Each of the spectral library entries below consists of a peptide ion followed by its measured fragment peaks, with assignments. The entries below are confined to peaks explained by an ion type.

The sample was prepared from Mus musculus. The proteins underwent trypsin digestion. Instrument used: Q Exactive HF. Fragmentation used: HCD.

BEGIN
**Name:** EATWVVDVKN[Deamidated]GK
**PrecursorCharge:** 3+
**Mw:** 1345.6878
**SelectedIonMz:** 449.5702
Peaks
[129.102,100%] <y1-H2O>
[130.086,39%] <y1-NH3>
[147.113,41%] <y1>
[159.092,77%] <W immonium>
[173.092,18%] <a2>
[187.107,16%] <y2-NH3>
[204.135,28%] <y2>
[273.666,22%] <y5++>
[319.162,45%] <y3>
[380.714,16%] <y7++>
[447.255,19%] <y4>
[661.350,22%] <y6>
END
Probability: 0.99